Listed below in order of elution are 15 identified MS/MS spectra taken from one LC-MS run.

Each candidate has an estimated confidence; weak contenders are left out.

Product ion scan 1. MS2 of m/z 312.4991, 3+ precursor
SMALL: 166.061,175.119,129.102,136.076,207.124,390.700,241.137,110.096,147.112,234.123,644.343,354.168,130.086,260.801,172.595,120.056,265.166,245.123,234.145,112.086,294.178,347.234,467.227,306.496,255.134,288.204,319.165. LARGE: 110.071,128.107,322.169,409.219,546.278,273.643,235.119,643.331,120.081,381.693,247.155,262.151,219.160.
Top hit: [Acetyl]-LHPHFSR (confidence 0.99)
Monoisotopic mass: 934.4773 Da
Mass error: -2.0 ppm
Peak identities: y1 (175.119); y2 (262.151); y3 (409.219); y4 (546.278); y4(2+) (273.643); y5 (643.331); y5(2+) (322.169); y6(2+) (390.700); y6(3+) (260.801); y2-NH3 (245.123); y6-H2O(2+) (381.693); b4-H2O(2+) (255.134); a1 (128.107); a2 (265.166); p-H2O(3+) (306.496); int(HP-CO) (207.124); int(HP) (235.119); immonium H (110.071); immonium R-NH3 (112.086); immonium F (120.081)

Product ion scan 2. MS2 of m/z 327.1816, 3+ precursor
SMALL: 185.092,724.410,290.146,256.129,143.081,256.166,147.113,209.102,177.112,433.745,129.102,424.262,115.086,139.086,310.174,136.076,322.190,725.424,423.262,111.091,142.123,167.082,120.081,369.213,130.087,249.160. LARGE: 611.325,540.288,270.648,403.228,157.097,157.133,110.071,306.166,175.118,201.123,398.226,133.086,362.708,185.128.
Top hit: [Acetyl]-AAALAHLDR (confidence 0.99)
Monoisotopic mass: 978.5247 Da
Mass error: -1.7 ppm
Peak identities: y1 (175.118); y2 (290.146); y3 (403.228); y4 (540.288); y4(2+) (270.648); y5 (611.325); y5(2+) (306.166); y6 (724.410); y6(2+) (362.708); y7(2+) (398.226); y8(2+) (433.745); b2 (185.092); b3 (256.129); b4 (369.213); b2-H2O (167.082); a2 (157.097); int(AA-CO) (115.086); int(AA) (143.081); int(AL-CO) (157.133); int(AL) (185.128); int(AH) (209.102); int(AAL) (256.166); immonium H (110.071)

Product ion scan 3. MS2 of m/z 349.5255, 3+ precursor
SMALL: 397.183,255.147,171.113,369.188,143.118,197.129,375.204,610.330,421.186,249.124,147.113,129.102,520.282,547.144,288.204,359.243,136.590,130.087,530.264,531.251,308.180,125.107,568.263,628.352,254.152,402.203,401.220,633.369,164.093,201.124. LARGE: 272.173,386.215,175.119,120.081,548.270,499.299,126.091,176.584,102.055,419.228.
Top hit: [Acetyl]-KTFEINPR (confidence 0.99)
Monoisotopic mass: 1045.5556 Da
Mass error: -0.9 ppm
Peak identities: y1 (175.119); y2 (272.173); y2(2+) (136.590); y3 (386.215); y4 (499.299); b1 (171.113); b3 (419.228); b4 (548.270); y2-NH3 (255.147); y3-NH3 (369.188); y5-H2O (610.330); b2-H2O (254.152); b3-H2O (401.220); b3-NH3 (402.203); b4-H2O (530.264); a1 (143.118); int(TF) (249.124); immonium E (102.055); immonium F (120.081)

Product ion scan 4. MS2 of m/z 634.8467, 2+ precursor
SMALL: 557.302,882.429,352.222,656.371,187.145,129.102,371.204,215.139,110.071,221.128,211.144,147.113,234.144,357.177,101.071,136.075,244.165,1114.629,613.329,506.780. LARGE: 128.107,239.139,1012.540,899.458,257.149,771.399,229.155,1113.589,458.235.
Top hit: [Acetyl]-ITLQDVVSHSK (confidence 0.99)
Monoisotopic mass: 1267.6772 Da
Mass error: +1.3 ppm
Peak identities: y1 (147.113); y2 (234.144); y3 (371.204); y4 (458.235); y5 (557.302); y6 (656.371); y7 (771.399); y8 (899.458); y9 (1012.540); y10 (1113.589); b2 (257.149); y1-H2O (129.102); y8-NH3 (882.429); b2-H2O (239.139); b3-H2O (352.222); a1 (128.107); a2 (229.155); int(TL-CO) (187.145); int(TL) (215.139); int(LQD) (357.177); immonium Q (101.071); immonium H (110.071)

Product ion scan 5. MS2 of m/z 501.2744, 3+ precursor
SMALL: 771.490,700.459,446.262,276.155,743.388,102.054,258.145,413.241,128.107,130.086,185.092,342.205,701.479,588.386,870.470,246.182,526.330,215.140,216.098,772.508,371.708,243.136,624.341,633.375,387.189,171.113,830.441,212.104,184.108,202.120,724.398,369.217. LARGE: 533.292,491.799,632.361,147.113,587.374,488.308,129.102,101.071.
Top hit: [Acetyl]-LKELESQVSGLEK (confidence 0.99)
Monoisotopic mass: 1500.8035 Da
Mass error: -1.4 ppm
Peak identities: y1 (147.113); y2 (276.155); y4 (446.262); y5 (533.292); y6 (632.361); b3 (413.241); b4 (526.330); b6(2+) (371.708); b7 (870.470); y1-H2O (129.102); y1-NH3 (130.086); y2-H2O (258.145); y7-NH3 (743.388); y8-NH3 (830.441); b6-H2O (724.398); a1 (128.107); int(GL) (171.113); int(EL-CO) (215.140); int(SQ) (216.098); int(EL) (243.136); int(SGLE) (387.189); immonium Q (101.071); immonium E (102.054)

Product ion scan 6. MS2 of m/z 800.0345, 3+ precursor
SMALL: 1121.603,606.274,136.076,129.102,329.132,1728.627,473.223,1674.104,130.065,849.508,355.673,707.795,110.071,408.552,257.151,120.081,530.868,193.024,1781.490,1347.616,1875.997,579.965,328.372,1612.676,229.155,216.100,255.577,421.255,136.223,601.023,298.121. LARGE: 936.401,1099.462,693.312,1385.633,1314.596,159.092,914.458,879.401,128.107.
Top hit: [Acetyl]-LTESPC[Carbamidomethyl]ALVASQYGWSGNMER (confidence 0.90)
Monoisotopic mass: 2397.0729 Da
Mass error: +3.6 ppm
Peak identities: y5 (606.274); y6 (693.312); y8 (936.401); y9 (1099.462); b2 (257.151); b4 (473.223); a1 (128.107); a2 (229.155); int(SQ) (216.100); int(PC[Carbamidomethyl]A) (329.132); immonium Y (136.076); immonium W (159.092)

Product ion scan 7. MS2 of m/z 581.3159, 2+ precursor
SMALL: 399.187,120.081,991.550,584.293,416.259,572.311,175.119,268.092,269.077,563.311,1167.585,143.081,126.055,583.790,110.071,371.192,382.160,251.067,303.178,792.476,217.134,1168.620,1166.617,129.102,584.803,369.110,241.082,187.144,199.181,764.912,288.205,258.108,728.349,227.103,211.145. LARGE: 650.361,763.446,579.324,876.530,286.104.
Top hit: [Acetyl]-QDLLAYLQR (confidence 0.99)
Monoisotopic mass: 1160.6190 Da
Mass error: -1.5 ppm
Peak identities: y1 (175.119); y2 (303.178); y3 (416.259); y4 (579.324); y5 (650.361); y6 (763.446); y7 (876.530); y8 (991.550); b2 (286.104); b3 (399.187); b2-H2O (268.092); b2-NH3 (269.077); b3-NH3 (382.160); a1 (143.081); a2 (258.108); a3 (371.192); p-H2O(2+) (572.311)

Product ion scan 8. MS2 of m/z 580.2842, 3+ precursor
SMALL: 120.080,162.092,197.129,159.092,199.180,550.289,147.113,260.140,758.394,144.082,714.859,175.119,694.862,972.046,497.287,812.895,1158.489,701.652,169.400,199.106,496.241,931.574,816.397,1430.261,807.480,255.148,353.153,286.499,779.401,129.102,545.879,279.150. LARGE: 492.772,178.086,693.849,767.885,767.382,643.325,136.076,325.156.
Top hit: [Acetyl]-YFTWDPSRFPQPR (confidence 0.99)
Monoisotopic mass: 1737.8263 Da
Mass error: +2.5 ppm
Peak identities: y1 (175.119); y4 (497.287); y8(2+) (492.772); y9(2+) (550.289); y10(2+) (643.325); y11(2+) (693.849); y12(2+) (767.382); b2 (353.153); y2-NH3 (255.148); a1 (178.086); a2 (325.156); immonium F (120.080); immonium Y (136.076); immonium W (159.092); y12(2+) M+1 (767.885)

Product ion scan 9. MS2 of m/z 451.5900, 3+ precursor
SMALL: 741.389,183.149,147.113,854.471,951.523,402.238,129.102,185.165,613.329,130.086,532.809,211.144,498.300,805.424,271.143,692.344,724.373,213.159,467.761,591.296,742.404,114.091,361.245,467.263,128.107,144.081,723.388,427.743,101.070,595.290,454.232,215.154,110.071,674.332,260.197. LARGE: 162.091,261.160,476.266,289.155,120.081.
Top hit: [Acetyl]-FVLPLQDHTIK (confidence 0.99)
Monoisotopic mass: 1351.7500 Da
Mass error: -1.3 ppm
Peak identities: y1 (147.113); y2 (260.197); y3 (361.245); y4 (498.300); y5 (613.329); y6 (741.389); y7 (854.471); y7(2+) (427.743); y8 (951.523); y8(2+) (476.266); y9(2+) (532.809); b2 (289.155); b3 (402.238); y1-H2O (129.102); y1-NH3 (130.086); y8-H2O(2+) (467.263); b2-H2O (271.143); a1 (162.091); a2 (261.160); int(LP-CO) (183.149); int(VL-CO) (185.165); int(LP) (211.144); int(VL) (213.159); int(PLQD) (454.232); immonium Q (101.070); immonium H (110.071); immonium F (120.081)

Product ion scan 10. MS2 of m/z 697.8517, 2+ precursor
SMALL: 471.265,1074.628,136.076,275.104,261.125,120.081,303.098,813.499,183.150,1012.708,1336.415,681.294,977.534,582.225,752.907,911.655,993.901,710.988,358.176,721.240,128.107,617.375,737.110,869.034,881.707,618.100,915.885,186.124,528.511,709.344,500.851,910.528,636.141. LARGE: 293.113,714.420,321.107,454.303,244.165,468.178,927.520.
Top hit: [Acetyl]-DYFNVPYPLPK (confidence 0.99)
Monoisotopic mass: 1393.6918 Da
Mass error: -2.1 ppm
Peak identities: y2 (244.165); y4 (454.303); y5 (617.375); y6 (714.420); y7 (813.499); y8 (927.520); b2 (321.107); b3 (468.178); b4 (582.225); b5 (681.294); b2-H2O (303.098); a2 (293.113); int(PY) (261.125); int(PYP) (358.176); int(PYPL) (471.265); immonium F (120.081); immonium Y (136.076)

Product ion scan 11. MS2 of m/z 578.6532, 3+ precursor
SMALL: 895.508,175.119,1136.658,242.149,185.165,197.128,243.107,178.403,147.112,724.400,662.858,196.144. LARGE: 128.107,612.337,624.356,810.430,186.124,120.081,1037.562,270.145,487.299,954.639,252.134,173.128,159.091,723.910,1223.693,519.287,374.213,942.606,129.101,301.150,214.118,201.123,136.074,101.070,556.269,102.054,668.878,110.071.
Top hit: [Acetyl]-LNQLSVNLWHLAQR (confidence 0.99)
Monoisotopic mass: 1732.9373 Da
Mass error: +0.3 ppm
Peak identities: y1 (175.119); y3 (374.213); y4 (487.299); y5 (624.356); y6 (810.430); y8 (1037.562); y8(2+) (519.287); y10(2+) (612.337); y11(2+) (668.878); b2 (270.145); y12-H2O(2+) (723.910); y12-NH3(2+) (724.400); b2-H2O (252.134); a1 (128.107); a2 (242.149); int(LS-CO) (173.128); int(VN-CO) (186.124); int(LS) (201.123); int(VN) (214.118); int(NQ) (243.107); int(SVN) (301.150); immonium Q (101.070); immonium H (110.071); immonium W (159.091)

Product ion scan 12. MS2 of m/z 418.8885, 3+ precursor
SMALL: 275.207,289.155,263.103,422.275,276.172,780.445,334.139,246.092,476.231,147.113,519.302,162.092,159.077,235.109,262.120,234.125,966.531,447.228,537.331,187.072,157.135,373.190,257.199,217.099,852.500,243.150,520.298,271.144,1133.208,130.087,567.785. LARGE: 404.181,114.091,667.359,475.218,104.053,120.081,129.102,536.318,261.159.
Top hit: [Acetyl]-VFDAIMNFKK (confidence 0.99)
Monoisotopic mass: 1253.6478 Da
Mass error: -3.3 ppm
Peak identities: y1 (147.113); y2 (275.207); y3 (422.275); y4 (536.318); y5 (667.359); y6 (780.445); b2 (289.155); b3 (404.181); b4 (475.218); y1-H2O (129.102); y1-NH3 (130.087); y2-H2O (257.199); b2-H2O (271.144); a1 (114.091); a2 (261.159); int(DA-CO) (159.077); int(DA) (187.072); int(NF-CO) (234.125); int(FD-CO) (235.109); int(MN) (246.092); int(NF) (262.120); int(FD) (263.103); int(FK) (276.172); int(FDA) (334.139); immonium M (104.053); immonium F (120.081)

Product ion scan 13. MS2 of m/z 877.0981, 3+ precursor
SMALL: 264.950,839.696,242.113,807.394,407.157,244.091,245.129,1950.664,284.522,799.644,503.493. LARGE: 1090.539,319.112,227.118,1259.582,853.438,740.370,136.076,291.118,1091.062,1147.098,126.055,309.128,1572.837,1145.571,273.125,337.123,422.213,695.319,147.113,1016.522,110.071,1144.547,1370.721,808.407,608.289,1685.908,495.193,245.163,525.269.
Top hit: [Acetyl]-M[Oxidation]FLGDNAHLSIINEYLSQSYQK (confidence 0.90)
Monoisotopic mass: 2628.2530 Da
Mass error: +7.4 ppm
Peak identities: y1 (147.113); y4 (525.269); y6 (740.370); y7 (853.438); y8 (1016.522); y10 (1259.582); y14 (1685.908); y19(2+) (1090.539); y20(2+) (1147.098); b2 (337.123); b14(2+) (807.394); b2-CH4SO (273.125); b2-H2O (319.112); a2 (309.128); a3 (422.213); int(NEY) (407.157); immonium H (110.071); immonium Y (136.076)

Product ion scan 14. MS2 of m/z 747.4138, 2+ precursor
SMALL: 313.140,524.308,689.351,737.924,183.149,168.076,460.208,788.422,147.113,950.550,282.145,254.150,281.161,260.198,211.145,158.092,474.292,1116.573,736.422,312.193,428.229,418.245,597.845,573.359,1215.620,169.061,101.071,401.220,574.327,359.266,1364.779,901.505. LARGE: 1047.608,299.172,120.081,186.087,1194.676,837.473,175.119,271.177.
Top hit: QGIFPITYVDVIK at M+1 (confidence 0.90)
Monoisotopic mass: 1491.8337 Da
Peak identities: y1 (147.113); y2 (260.198); y3 (359.266); y4 (474.292); y5 (573.359); y6 (736.422); y7 (837.473); y8 (950.550); y9 (1047.608); y9(2+) (524.308); y10 (1194.676); y10(2+) (597.845); y12 (1364.779); b2 (186.087); b3 (299.172); b2-H2O (168.076); b2-NH3 (169.061); b3-H2O (281.161); b3-NH3 (282.145); b4-H2O (428.229); b10-H2O (1116.573); a1 (101.071); a2 (158.092); a3 (271.177); p-H2O(2+) (737.924); int(PI-CO) (183.149); int(PI) (211.145); int(PIT) (312.193); int(PITYV) (574.327); int(PITYVD) (689.351); immonium F (120.081)

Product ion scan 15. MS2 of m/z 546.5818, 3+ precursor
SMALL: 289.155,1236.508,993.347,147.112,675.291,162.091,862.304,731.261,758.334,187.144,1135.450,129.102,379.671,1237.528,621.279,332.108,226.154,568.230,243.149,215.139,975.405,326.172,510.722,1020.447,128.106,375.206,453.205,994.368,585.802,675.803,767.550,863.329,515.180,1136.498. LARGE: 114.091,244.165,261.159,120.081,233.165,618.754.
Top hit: [Acetyl]-VFITDDFHDMMPK (confidence 0.99)
Monoisotopic mass: 1636.7266 Da
Mass error: -1.8 ppm
Peak identities: y1 (147.112); y2 (244.165); y3 (375.206); y5 (621.279); y6 (758.334); y6(2+) (379.671); y7(2+) (453.205); y8 (1020.447); y8(2+) (510.722); y9 (1135.450); y9(2+) (568.230); y10 (1236.508); y10(2+) (618.754); y11(2+) (675.291); b2 (289.155); y1-H2O (129.102); y2-H2O (226.154); a1 (114.091); a2 (261.159); int(IT-CO) (187.144); int(IT) (215.139); int(TDD) (332.108); immonium F (120.081)

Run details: The biological source of the sample is Homo sapiens. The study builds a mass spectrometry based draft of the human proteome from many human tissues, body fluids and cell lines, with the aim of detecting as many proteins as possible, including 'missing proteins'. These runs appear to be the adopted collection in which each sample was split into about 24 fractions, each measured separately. Cleavage enzyme: trypsin. The technique used to fragment the peptides was HCD.